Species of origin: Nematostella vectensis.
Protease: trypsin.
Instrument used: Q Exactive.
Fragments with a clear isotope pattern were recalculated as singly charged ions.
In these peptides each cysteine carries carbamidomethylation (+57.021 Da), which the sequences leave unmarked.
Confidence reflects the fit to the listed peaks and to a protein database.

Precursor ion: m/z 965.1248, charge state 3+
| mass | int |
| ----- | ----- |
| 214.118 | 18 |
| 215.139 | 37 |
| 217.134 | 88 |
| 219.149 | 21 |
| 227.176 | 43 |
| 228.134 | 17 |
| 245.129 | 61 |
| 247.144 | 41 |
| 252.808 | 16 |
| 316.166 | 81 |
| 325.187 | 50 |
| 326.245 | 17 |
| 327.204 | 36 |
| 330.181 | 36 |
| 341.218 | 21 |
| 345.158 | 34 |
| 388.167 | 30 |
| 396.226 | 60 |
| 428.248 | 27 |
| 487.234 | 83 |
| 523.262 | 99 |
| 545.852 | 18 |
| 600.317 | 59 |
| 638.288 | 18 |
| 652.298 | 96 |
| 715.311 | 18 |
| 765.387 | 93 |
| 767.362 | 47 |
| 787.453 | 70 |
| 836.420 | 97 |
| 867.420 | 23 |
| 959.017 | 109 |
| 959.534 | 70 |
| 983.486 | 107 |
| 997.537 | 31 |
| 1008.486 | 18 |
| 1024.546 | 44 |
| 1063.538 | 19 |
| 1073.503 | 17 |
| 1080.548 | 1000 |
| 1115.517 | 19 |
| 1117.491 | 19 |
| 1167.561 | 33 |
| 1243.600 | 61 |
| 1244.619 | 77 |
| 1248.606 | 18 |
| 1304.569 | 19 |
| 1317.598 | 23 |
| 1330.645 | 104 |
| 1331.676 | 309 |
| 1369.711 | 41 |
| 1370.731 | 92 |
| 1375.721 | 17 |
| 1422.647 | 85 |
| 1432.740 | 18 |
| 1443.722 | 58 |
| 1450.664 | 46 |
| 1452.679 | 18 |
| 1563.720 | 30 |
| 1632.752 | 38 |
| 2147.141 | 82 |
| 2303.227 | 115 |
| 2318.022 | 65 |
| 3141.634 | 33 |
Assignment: APFPMFMHASWFLSYPFALEGYQR
Conf.: probable
Mods: none | Formula: C141H189N31O32S2 | Calculated mass: 2892.3556 Da | Explained intensity: 51% | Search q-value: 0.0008 | From protein: NodB homology domain-containing protein (NEMVEDRAFT_v1g140878, A7T0W4) | Location: 248-271 | Species: Nematostella vectensis | Order not shown by the fragments: A1-F3, P4-S10, W11-F12, G21-R24
Ions assigned:
217.13	int. PF-CO
245.13	int. PF
316.17	b3
523.26	y4
652.30	y5
765.39	y6
836.42	y7
983.49	y8
1063.54	y9-NH3
1080.55	y9
1117.49	b10
1243.60	y10
1330.65	y11
1422.65	a12
1443.72	y12
1450.66	b12
1563.72	b13
1632.75	b14-H2O